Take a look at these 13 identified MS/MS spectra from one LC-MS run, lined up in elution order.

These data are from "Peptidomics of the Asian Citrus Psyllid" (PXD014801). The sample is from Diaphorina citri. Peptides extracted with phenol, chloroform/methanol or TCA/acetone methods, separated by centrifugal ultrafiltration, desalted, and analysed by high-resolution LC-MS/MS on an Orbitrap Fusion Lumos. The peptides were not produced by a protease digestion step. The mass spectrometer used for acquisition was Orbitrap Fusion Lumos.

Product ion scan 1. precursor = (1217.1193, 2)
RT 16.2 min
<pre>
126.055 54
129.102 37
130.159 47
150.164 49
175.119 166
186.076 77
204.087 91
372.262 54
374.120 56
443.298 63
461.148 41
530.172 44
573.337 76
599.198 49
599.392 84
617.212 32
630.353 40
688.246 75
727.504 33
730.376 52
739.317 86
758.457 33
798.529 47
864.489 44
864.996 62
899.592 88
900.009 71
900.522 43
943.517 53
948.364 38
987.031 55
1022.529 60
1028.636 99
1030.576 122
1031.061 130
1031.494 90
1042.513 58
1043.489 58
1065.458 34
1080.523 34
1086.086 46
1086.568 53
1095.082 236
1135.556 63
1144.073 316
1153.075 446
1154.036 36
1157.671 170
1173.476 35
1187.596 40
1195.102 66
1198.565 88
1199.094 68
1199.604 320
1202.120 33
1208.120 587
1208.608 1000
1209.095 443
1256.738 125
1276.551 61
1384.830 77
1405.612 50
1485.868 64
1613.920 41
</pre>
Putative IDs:
* [Acetyl]-SDESSSANQTKVEETAKRAPKK (0.99)
Fragment assignments: 129.102 [y1-H2O], 372.262 [y3], 374.120 [b3], 443.298 [y4], 461.148 [b4], 530.172 [b5-H2O], 599.392 [y5], 617.212 [b6-H2O], 688.246 [b7-H2O], 727.504 [y6], 798.529 [y7], 864.489 [y15++], 864.996 [y15++ isotope], 899.592 [y8], 900.009 [y16++], 943.517 [y17++], 948.364 [b9], 987.031 [y18++], 1028.636 [y9], 1030.576 [y19++], 1031.494 [b19++], 1086.086 [y20-H2O++], 1086.568 [y20-NH3++], 1095.082 [y20++], 1135.556 [b21-NH3++], 1144.073 [b21++], 1157.671 [y10], 1208.120 [parent-H2O++], 1208.608 [parent-NH3++], 1256.738 [y11], 1276.551 [b12], 1384.830 [y12], 1405.612 [b13], 1485.868 [y13], 1613.920 [y14]

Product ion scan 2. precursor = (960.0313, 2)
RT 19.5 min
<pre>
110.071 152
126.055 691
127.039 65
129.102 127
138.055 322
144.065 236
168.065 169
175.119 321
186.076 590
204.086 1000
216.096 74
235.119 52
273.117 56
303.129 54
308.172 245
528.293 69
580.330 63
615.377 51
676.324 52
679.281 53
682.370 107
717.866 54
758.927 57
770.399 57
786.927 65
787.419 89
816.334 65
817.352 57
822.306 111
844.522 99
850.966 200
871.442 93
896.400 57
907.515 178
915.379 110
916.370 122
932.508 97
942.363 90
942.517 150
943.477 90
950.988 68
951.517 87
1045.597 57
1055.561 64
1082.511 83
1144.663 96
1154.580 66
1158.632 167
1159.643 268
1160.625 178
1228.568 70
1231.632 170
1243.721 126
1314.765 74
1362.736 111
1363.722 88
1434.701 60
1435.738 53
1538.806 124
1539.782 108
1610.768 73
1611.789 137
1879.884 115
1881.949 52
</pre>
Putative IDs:
* SQSGKTSKKIVVANSGQLS (0.90)
Fragment assignments: 216.096 [b2], 303.129 [b3], 676.324 [b7], 786.927 [b16++], 850.966 [b17++], 907.515 [b18++], 932.508 [b9], 951.517 [parent-NH3++], 1045.597 [b10], 1144.663 [b11], 1243.721 [b12], 1314.765 [b13]

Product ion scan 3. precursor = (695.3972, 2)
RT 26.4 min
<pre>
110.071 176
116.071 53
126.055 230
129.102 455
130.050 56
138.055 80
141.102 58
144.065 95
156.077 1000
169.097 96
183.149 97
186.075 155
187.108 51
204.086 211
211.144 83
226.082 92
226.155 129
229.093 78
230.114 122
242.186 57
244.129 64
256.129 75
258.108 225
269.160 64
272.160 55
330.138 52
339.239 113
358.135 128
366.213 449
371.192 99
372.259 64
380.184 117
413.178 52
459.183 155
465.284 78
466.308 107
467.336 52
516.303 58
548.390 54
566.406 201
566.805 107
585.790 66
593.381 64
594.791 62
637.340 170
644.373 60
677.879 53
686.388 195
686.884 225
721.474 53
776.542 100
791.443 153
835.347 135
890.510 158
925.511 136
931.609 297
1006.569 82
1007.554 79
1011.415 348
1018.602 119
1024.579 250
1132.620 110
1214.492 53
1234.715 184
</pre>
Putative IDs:
* [Acetyl]-SNNTPLKKVPIH (0.99)
Fragment assignments: 110.071 [immonium H], 130.050 [b1], 156.077 [y1], 183.149 [PL-CO internal], 211.144 [PL internal], 226.082 [b2-H2O], 229.093 [NN internal], 242.186 [LK internal], 269.160 [y2], 330.138 [a3], 339.239 [PLK internal], 358.135 [b3], 366.213 [y3], 459.183 [b4], 465.284 [y4], 466.308 [y8++], 467.336 [PLKK internal], 566.406 [PLKKV internal], 593.381 [y5], 686.388 [parent-H2O++], 686.884 [parent-NH3++], 721.474 [y6], 925.511 [b8], 931.609 [y8], 1006.569 [b9-H2O], 1007.554 [b9-NH3], 1024.579 [b9], 1234.715 [b11]

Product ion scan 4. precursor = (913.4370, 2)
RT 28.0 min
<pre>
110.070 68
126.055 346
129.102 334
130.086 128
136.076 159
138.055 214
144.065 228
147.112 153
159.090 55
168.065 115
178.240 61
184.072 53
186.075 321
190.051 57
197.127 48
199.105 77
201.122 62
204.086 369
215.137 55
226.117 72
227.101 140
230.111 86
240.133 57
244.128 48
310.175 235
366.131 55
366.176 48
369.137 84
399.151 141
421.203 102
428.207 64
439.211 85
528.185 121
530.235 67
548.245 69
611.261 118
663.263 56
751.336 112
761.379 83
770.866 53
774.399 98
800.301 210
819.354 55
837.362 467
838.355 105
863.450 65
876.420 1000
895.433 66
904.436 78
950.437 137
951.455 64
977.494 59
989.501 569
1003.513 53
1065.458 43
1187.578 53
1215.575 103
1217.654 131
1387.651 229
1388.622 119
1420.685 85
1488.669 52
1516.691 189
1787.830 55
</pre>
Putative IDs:
* AVDRGYVDIPEGDEYK (0.99)
Fragment assignments: 129.102 [y1-H2O], 130.086 [y1-NH3], 136.076 [immonium Y], 147.112 [y1], 199.105 [PE-CO internal], 227.101 [PE internal], 310.175 [y2], 399.151 [PEGD internal], 421.203 [y3-H2O], 439.211 [y3], 611.261 [y5], 761.379 [b7], 770.866 [y13++], 819.354 [y7-H2O], 837.362 [y7], 876.420 [b8], 904.436 [parent-H2O++], 950.437 [y8], 989.501 [b9], 1065.458 [y9], 1387.651 [b13], 1516.691 [b14]

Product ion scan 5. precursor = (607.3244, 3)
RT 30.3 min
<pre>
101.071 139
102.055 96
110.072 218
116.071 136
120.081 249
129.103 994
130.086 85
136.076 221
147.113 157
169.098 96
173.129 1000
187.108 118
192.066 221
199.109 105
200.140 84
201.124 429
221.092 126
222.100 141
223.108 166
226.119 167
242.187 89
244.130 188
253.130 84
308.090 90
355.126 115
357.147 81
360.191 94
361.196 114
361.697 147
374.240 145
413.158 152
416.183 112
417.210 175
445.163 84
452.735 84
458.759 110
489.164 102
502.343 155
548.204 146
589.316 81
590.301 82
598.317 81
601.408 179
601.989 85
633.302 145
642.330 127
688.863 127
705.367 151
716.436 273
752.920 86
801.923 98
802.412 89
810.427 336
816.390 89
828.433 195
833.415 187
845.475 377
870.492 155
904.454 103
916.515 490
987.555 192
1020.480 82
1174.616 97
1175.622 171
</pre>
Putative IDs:
* SLDKFNQAAEDVKNLK (0.99)
Fragment assignments: 101.071 [immonium Q], 102.055 [immonium E], 120.081 [immonium F], 129.103 [y1-H2O], 130.086 [y1-NH3], 147.113 [y1], 173.129 [a2], 201.124 [b2], 242.187 [y2-H2O], 244.130 [DK internal], 374.240 [y3], 417.210 [b7++], 452.735 [b8++], 458.759 [y8++], 502.343 [y4], 601.408 [y5], 688.863 [y12++], 705.367 [b6], 716.436 [y6], 752.920 [y13++], 801.923 [y14-NH3++], 810.427 [y14++], 816.390 [b7-NH3], 828.433 [y7-NH3], 833.415 [b7], 845.475 [y7], 904.454 [b8], 916.515 [y8], 987.555 [y9]

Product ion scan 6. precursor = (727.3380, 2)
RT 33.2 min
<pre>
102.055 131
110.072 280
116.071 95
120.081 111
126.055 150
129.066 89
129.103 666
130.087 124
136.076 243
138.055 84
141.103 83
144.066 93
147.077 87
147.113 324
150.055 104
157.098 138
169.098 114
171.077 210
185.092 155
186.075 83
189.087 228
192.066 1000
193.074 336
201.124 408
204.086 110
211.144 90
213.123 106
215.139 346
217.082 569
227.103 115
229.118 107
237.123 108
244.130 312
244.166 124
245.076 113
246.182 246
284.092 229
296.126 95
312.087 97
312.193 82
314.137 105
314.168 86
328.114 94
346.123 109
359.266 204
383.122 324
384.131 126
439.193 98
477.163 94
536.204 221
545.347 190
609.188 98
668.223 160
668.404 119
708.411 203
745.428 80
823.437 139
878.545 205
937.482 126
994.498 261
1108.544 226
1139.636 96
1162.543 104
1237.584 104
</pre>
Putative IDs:
* TDENGNDYWLVK (0.90)
Fragment assignments: 102.055 [immonium E], 129.103 [y1-H2O], 130.087 [y1-NH3], 136.076 [immonium Y], 147.113 [y1], 189.087 [a2], 217.082 [b2], 246.182 [y2], 328.114 [b3-H2O], 346.123 [b3], 359.266 [y3], 545.347 [y4], 708.411 [y5], 823.437 [y6], 937.482 [y7], 994.498 [y8], 1108.544 [y9], 1237.584 [y10]

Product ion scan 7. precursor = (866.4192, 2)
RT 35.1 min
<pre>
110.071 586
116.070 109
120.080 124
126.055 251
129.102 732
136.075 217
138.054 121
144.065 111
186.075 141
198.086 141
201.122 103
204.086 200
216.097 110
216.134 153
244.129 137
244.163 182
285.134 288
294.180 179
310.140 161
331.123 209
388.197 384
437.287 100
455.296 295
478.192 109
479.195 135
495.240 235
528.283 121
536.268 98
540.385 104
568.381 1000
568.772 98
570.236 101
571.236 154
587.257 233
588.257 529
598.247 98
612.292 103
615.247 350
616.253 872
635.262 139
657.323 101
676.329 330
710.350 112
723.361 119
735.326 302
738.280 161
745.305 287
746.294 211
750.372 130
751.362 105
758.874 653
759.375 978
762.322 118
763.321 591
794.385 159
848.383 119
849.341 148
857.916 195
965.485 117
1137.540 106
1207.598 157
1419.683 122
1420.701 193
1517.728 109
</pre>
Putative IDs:
* QSPPDGSVVAHEFSKF (0.99)
Fragment assignments: 110.071 [immonium H], 120.080 [immonium F], 198.086 [b2-H2O], 216.097 [b2], 244.129 [GSV internal], 294.180 [y2], 310.140 [PPD internal], 528.283 [y4], 657.323 [y5], 676.329 [b13++], 710.350 [y13++], 750.372 [y14-NH3++], 758.874 [y14++], 759.375 [y14++ isotope], 794.385 [y6], 848.383 [y7-NH3], 857.916 [parent-NH3++], 1207.598 [y11], 1419.683 [y13]

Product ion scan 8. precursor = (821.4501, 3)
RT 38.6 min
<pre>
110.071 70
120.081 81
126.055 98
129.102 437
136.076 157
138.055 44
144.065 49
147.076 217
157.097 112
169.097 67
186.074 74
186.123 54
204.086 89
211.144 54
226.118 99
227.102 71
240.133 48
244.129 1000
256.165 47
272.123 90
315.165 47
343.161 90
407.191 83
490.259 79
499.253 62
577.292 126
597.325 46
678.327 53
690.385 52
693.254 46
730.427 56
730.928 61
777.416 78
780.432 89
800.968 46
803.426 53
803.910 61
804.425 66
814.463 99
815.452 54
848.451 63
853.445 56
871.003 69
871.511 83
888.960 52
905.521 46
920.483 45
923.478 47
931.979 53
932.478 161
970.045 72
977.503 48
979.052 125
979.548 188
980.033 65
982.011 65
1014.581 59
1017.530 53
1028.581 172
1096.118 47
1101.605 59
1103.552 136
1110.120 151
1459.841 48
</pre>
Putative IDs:
* AIVQRPDTKHLSLPAISEVYPQ (0.90)
Fragment assignments: 110.071 [immonium H], 136.076 [immonium Y], 147.076 [y1], 169.097 [PA internal], 211.144 [LP internal], 226.118 [y2-H2O], 227.102 [y2-NH3], 244.129 [y2], 407.191 [y3], 597.325 [PAISEV internal], 730.427 [b13++], 730.928 [b13++ isotope], 780.432 [b7], 814.463 [b15++], 815.452 [parent-H2O+++], 871.003 [b16++], 871.511 [b16++ isotope], 905.521 [b17-H2O++], 970.045 [b18-H2O++], 979.052 [b18++], 979.548 [b18++ isotope], 1017.530 [y18-NH3++], 1028.581 [b19++], 1101.605 [b20-NH3++], 1110.120 [b20++], 1459.841 [b13]

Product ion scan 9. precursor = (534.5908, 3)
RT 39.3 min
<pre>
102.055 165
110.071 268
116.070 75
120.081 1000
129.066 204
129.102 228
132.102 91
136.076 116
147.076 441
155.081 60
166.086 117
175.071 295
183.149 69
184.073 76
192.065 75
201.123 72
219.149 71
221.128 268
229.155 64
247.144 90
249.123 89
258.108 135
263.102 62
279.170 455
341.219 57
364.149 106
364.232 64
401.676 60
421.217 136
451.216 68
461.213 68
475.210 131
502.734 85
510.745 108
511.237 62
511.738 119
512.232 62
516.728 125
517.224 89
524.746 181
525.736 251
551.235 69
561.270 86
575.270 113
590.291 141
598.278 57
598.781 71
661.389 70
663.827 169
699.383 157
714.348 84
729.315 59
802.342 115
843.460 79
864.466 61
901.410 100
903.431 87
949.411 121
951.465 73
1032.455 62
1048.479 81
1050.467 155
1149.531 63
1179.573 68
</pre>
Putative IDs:
* SSTFDIDHPSHVFL (0.99)
Fragment assignments: 110.071 [immonium H], 120.081 [immonium F], 132.102 [y1], 147.076 [a2], 175.071 [b2], 258.108 [b3-H2O], 279.170 [y2], 364.149 [TFD internal], 421.217 [PSHV internal], 590.291 [y10++], 663.827 [y11++], 699.383 [y6], 714.348 [y12++], 951.465 [y8], 1179.573 [y10]

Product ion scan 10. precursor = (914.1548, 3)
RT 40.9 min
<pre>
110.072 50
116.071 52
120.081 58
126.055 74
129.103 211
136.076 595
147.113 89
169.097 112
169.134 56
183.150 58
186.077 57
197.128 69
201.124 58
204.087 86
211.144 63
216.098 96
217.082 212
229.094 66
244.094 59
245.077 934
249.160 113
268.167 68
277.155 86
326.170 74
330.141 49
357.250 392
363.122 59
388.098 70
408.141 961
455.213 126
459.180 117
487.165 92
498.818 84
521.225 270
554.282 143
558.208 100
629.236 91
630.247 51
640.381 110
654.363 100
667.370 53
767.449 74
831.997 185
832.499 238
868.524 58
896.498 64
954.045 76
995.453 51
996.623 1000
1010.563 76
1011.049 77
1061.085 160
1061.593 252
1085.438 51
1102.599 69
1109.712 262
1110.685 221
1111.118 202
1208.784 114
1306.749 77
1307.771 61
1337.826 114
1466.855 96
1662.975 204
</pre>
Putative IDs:
* DEYIVTNNEPVEEVIPSTRVVPLK (0.99)
Fragment assignments: 129.103 [y1-H2O], 136.076 [immonium Y], 147.113 [y1], 169.134 [PV-CO internal], 183.150 [IP-CO internal], 197.128 [PV internal], 201.124 [VT internal], 211.144 [IP internal], 216.098 [TN internal], 217.082 [a2], 229.094 [NN internal], 244.094 [NE internal], 245.077 [b2], 249.160 [YI-CO internal], 277.155 [YI internal], 326.170 [EPV internal], 330.141 [TNN internal], 357.250 [y3], 408.141 [b3], 455.213 [EPVE internal], 498.818 [y9++], 521.225 [b4], 554.282 [PVEEV internal], 640.381 [PSTRVV internal], 667.370 [PVEEVI internal], 831.997 [y15++], 832.499 [y15++ isotope], 996.623 [y9], 1010.563 [y18++], 1061.085 [y19++], 1061.593 [y19++ isotope], 1109.712 [y10], 1208.784 [y11], 1337.826 [y12], 1466.855 [y13], 1662.975 [y15]

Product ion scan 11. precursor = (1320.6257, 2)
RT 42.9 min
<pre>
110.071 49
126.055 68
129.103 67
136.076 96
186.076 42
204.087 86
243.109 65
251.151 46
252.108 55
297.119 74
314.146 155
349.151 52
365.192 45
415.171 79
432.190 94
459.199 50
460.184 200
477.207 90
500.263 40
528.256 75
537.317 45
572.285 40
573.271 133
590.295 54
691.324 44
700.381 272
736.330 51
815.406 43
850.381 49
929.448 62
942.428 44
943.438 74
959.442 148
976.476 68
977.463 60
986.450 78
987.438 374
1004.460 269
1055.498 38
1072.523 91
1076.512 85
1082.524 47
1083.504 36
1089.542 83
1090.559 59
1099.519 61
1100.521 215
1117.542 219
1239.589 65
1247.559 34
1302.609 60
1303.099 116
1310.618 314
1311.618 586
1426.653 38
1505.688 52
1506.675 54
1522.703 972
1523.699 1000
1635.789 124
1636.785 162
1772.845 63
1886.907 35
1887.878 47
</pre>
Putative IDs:
* QNAYLYNHIPDAYFNDYSRYL (0.90)
Fragment assignments: 110.071 [immonium H], 136.076 [immonium Y], 243.109 [b2], 251.151 [HI internal], 252.108 [NH internal], 297.119 [b3-NH3], 314.146 [b3], 349.151 [NAY internal], 365.192 [NHI internal], 459.199 [b4-H2O], 460.184 [b4-NH3], 477.207 [b4], 528.256 [LYNH internal], 572.285 [b5-H2O], 573.271 [b5-NH3], 590.295 [b5], 736.330 [b6-NH3], 850.381 [b7-NH3], 986.450 [b8-H2O], 987.438 [b8-NH3], 1004.460 [b8], 1082.524 [y17++], 1099.519 [b9-H2O], 1100.521 [b9-NH3], 1117.542 [b9], 1247.559 [y20-H2O++], 1311.618 [y10], 1426.653 [y11], 1505.688 [y12-H2O], 1506.675 [y12-NH3], 1523.699 [y12], 1636.785 [y13], 1887.878 [y15]

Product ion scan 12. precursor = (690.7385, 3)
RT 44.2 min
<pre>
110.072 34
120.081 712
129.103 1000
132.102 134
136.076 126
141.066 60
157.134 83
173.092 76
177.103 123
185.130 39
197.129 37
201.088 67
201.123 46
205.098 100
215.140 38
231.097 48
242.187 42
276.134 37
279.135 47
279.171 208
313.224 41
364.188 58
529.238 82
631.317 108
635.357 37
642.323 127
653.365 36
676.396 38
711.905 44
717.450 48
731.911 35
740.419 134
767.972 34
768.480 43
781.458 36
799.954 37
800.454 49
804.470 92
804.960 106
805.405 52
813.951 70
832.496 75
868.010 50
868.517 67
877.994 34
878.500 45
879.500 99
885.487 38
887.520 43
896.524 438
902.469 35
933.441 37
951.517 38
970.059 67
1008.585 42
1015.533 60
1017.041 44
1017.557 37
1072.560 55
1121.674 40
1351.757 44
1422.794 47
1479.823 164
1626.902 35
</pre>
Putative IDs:
* ALKPGGAEKIKQVLTEAGFL (0.90)
Fragment assignments: 120.081 [immonium F], 132.102 [y1], 157.134 [a2], 185.130 [b2], 197.129 [b4-NH3++], 276.134 [AGF internal], 279.171 [y2], 313.224 [b3], 717.450 [b14++], 767.972 [b15++], 768.480 [b15++ isotope], 832.496 [b16++], 868.010 [b17++], 868.517 [b17++ isotope], 879.500 [y17++], 887.520 [b18-H2O++], 896.524 [b18++], 970.059 [b19++]

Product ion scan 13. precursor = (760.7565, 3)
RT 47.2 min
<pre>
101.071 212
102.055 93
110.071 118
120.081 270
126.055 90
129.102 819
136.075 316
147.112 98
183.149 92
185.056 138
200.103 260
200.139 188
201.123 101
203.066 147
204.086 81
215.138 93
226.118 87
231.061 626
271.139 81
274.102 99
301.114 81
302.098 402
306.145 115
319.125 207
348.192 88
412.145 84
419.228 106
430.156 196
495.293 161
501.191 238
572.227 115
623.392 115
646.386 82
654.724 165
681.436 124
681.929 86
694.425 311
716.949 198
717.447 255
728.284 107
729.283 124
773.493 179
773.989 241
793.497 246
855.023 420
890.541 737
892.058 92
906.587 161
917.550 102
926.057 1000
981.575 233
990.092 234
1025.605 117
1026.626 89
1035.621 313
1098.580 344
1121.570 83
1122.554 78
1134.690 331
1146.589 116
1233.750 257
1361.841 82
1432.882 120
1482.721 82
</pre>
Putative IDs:
* DDAQAAYIAKVVELVAKYGKK (0.99)
Fragment assignments: 101.071 [immonium Q], 102.055 [immonium E], 129.102 [y1-H2O], 136.075 [immonium Y], 147.112 [y1], 200.103 [AQ internal], 200.139 [AK internal], 203.066 [a2], 231.061 [b2], 271.139 [AQA internal], 274.102 [a3], 302.098 [b3], 306.145 [AAY internal], 348.192 [AYI internal], 412.145 [b4-H2O], 419.228 [AAYI internal], 430.156 [b4], 495.293 [y4], 501.191 [b5], 572.227 [b6], 623.392 [y5], 681.436 [y12++], 694.425 [y6], 716.949 [y13++], 717.447 [y13++ isotope], 773.493 [y14++], 773.989 [y14++ isotope], 793.497 [y7], 855.023 [y15++], 890.541 [y16++], 906.587 [y8], 917.550 [y17-NH3++], 926.057 [y17++], 981.575 [y18-NH3++], 990.092 [y18++], 1025.605 [y19++], 1035.621 [y9], 1134.690 [y10], 1146.589 [b11], 1233.750 [y11], 1361.841 [y12], 1432.882 [y13]